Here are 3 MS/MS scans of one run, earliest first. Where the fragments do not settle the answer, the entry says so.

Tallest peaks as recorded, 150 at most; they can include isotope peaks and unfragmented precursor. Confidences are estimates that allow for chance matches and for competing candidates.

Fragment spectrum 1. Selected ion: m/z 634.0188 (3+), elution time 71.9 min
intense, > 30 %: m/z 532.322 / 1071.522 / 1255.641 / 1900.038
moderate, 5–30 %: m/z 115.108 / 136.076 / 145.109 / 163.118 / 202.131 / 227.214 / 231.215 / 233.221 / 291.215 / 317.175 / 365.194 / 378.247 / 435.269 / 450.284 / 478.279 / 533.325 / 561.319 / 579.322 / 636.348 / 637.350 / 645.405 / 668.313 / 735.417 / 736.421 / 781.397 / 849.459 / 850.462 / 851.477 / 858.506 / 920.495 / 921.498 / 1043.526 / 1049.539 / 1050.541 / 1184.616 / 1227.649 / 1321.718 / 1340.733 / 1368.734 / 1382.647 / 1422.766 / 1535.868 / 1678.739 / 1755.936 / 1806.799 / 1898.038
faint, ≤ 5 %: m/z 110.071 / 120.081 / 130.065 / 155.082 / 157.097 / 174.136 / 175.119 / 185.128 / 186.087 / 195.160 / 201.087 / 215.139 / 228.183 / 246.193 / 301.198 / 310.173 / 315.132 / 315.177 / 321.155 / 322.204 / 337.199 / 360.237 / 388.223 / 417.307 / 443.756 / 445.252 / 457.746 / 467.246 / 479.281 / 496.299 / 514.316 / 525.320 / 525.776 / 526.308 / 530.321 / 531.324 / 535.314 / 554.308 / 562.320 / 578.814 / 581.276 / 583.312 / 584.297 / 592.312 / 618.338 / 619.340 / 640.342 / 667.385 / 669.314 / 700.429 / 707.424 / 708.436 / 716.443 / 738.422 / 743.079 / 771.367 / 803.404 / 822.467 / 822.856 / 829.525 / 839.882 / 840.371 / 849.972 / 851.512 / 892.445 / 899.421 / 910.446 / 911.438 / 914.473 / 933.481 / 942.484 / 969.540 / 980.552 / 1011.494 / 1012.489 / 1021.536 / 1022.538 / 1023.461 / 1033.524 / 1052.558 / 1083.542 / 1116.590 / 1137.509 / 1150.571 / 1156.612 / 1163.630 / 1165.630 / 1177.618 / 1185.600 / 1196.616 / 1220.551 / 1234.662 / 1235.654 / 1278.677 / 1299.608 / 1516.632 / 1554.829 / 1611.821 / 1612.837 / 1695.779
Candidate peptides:
- (itraq4)-GYLTGVNAEIALPGSK(itraq4) and a sodium ion in place of a proton (+21.982 Da), position not fixed by the fragments	0.90
What each peak is: 115.108: tag reporter, 136.076: imm Y, 145.109: whole tag, 155.082: int(PG), 157.097: int(GV), 174.136: a1, 185.128: int(IA), 186.087: int(NA), 202.131: b1, 215.139: int(LT), 291.215: y1, 337.199: a2, 360.237: y2-H2O, 365.194: b2, 378.247: y2, 435.269: y3, 450.284: a3, 478.279: b3, 479.281: b3 13C, 514.316: y4-H2O, 532.322: y4, 533.325: y4 13C, 561.319: b4-H2O, 562.320: b4-H2O 13C, 579.322: b4, 618.338: b5-H2O, 619.340: b5-H2O 13C, 636.348: b5, 637.350: b5 13C, 645.405: y5, 707.424: a6, 716.443: y6, 735.417: b6, 736.421: b6 13C, 829.525: y7, 849.459: b7, 850.462: b7 13C, 920.495: b8, 921.498: b8 13C, 980.552: y8, 1043.526: a9, 1071.522: b9, 1156.612: a10, 1165.630: y10, 1184.616: b10, 1227.649: a11, 1255.641: b11, 1321.718: y12, 1340.733: a12, 1368.734: b12, 1422.766: y13, 1900.038: parent

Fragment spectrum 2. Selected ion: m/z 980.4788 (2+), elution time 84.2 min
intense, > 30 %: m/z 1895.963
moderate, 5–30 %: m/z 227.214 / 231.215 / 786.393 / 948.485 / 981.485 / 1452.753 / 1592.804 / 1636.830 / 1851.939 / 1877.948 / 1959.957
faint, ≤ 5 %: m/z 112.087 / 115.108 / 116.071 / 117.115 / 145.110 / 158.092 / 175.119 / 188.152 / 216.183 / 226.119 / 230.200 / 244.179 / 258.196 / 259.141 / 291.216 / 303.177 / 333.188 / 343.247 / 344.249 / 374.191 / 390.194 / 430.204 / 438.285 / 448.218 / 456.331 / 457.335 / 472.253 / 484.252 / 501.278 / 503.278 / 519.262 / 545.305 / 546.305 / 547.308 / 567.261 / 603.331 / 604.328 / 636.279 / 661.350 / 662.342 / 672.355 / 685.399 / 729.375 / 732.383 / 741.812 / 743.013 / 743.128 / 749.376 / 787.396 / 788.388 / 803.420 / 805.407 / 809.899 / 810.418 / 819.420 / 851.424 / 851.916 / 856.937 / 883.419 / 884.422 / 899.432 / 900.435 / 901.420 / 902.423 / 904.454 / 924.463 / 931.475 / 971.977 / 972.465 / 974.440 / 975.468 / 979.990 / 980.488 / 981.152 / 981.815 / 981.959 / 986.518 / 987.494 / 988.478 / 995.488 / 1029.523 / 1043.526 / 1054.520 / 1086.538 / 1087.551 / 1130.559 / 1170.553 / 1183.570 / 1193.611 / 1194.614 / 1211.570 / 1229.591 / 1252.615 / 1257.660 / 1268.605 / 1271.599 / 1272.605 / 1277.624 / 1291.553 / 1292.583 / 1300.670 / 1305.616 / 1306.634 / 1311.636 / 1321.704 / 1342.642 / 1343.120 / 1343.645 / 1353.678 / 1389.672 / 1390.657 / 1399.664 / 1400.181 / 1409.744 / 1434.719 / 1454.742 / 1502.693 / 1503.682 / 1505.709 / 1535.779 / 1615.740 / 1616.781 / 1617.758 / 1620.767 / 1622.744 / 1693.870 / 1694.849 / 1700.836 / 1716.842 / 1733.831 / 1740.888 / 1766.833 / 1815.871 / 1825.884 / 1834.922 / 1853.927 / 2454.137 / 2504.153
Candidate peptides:
- (itraq4)-DTSMGLTPLEGLVM(ox)GTR, carrying a sodium ion in place of a proton (+21.982 Da) at an undetermined site	0.40
What each peak is: 112.087: imm R-NH3, 115.108: tag reporter, 117.115: tag reporter, 145.110: whole tag, 158.092: y1-NH3, 175.119: y1, 259.141: y2-NH3, 333.188: y3, 430.204: b3-H2O, 448.218: b3, 636.279: b5, 685.399: y7-CH4SO, 948.485: parent-CH4SO++, 971.977: parent-NH3++, 980.488: parent++, 995.488: y9-H2O, 1183.570: a10, 1211.570: b10, 1268.605: b11, 1535.779: y15-CH4SO, 1636.830: y16-CH4SO, 1700.836: y16, 1959.957: parent

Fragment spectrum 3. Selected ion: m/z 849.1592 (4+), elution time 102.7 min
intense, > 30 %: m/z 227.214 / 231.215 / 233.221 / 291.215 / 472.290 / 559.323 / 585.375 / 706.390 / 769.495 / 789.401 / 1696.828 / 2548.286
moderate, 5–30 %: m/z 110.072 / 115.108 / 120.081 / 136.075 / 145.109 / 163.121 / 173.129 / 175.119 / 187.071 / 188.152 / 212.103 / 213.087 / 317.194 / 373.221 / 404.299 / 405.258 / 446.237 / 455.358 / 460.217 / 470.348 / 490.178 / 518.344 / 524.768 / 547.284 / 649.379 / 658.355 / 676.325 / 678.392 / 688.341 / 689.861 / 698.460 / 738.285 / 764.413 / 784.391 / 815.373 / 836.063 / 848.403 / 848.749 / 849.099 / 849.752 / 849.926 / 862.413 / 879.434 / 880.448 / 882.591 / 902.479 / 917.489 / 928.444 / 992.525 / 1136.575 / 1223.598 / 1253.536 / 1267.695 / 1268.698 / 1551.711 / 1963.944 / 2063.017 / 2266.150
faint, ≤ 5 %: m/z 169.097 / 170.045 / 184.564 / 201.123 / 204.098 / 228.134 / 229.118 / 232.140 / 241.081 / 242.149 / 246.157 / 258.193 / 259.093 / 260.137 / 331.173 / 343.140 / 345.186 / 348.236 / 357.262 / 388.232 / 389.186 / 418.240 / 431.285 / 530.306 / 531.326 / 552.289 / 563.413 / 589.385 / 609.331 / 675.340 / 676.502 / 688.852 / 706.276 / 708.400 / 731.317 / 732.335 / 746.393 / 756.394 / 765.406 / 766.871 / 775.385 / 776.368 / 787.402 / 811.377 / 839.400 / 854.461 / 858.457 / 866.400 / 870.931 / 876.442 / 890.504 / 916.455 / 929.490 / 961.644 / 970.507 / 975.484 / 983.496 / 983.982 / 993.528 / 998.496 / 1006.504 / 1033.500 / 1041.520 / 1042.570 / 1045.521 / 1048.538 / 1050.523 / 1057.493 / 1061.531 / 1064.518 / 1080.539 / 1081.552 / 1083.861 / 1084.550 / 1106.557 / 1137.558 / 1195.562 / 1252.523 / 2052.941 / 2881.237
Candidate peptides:
- (itraq4)-ATELFPNMM(ox)LQMSSIGEESGSLDDMLNK(itraq4) via the M+1 peak	0.85
- (itraq4)-ATELFPNM(ox)MLQMSSIGEESGSLDDMLNK(itraq4) via the M+1 peak	0.05
Same sequence; the site is what is uncertain.
What each peak is under the best match: 115.108: tag reporter, 120.081: imm F, 145.109: whole tag, 188.152: a1, 291.215: y1, 317.194: b2, 388.232: y2-NH3, 389.186: int(M(ox)LQ), 405.258: y2, 418.240: a3, 446.237: b3, 490.178: int(PNMM(ox)), 518.344: y3, 531.326: a4, 559.323: b4, 649.379: y4, 678.392: a5, 706.390: b5, 731.317: int(PNMM(ox)LQ), 732.335: y12-H2O++, 746.393: y5-H2O, 764.413: y5, 862.413: y6-NH3, 879.434: y6, 917.489: b7, 975.484: y7-NH3, 992.525: y7, 993.528: y7 13C, 1048.538: b8, 1061.531: y8-H2O, 1136.575: y9, 1195.562: b9, 1223.598: y10

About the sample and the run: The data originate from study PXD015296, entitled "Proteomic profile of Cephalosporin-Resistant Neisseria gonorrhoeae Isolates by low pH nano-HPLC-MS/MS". This one is from Neisseria gonorrhoeae. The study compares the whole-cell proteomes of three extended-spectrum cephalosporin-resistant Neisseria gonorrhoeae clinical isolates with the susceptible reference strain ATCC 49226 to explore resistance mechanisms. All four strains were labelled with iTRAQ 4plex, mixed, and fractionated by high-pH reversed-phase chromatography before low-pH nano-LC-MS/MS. Experimental condition: material: cells; medium: GC agar; time: 20 h growth; extract: whole-cell lysate, tryptic peptides; itraq channels: reference strain ATCC 49226 (114) and three cephalosporin-resistant clinical isolates (115, 116, 117). Protease: trypsin. The mass spectrometer used for acquisition was Q Exactive.